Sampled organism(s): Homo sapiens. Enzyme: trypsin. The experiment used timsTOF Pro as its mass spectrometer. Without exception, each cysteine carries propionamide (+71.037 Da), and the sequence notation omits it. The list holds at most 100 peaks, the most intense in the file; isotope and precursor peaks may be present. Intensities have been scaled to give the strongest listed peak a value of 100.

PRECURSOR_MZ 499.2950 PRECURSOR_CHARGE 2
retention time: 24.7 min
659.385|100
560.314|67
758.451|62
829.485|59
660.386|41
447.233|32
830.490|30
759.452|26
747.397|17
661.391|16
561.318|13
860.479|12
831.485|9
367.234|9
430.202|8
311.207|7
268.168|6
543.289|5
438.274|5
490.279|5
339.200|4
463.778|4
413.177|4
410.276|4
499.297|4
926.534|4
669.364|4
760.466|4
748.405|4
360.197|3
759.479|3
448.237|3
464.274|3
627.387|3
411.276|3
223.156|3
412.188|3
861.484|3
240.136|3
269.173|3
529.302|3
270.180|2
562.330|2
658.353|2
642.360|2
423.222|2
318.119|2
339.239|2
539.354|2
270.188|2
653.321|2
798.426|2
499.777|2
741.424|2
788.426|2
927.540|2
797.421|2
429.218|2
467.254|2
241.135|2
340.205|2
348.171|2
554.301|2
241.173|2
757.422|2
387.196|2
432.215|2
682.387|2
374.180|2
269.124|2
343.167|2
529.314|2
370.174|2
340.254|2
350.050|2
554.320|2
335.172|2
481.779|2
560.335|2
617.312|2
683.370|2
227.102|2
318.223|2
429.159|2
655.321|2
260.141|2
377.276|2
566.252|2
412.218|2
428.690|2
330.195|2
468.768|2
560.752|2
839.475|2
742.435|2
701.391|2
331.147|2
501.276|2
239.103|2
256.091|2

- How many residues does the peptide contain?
  It has 10 residues.

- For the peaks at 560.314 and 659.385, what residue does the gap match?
  The two peaks differ by 99.071; this matches valine (V), residue mass 99.068.

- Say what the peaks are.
  240.136 b3, 270.180 internal-AVV, 311.207 a4, 330.195 y6++, 339.200 b4, 340.205 b4 M+1, 343.167 y3-NH3, 360.197 y3, 367.234 internal-PAVV, 410.276 a5, 429.218 y4-H2O, 430.202 y4-NH3, 438.274 b5, 447.233 y4, 448.237 y4 M+1, 463.778 y9++, 490.279 precursor-H2O++, 543.289 y5-NH3, 560.314 y5, 561.318 y5 M+1, 642.360 y6-NH3, 659.385 y6, 660.386 y6 M+1, 661.391 y6 M+2, 741.424 y7-NH3, 758.451 y7, 759.452 y7 M+1, 829.485 y8, 830.490 y8 M+1, 831.485 y8 M+2, 926.534 y9, 927.540 y9 M+1

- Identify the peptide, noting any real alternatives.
  APAVVISQGR - 99%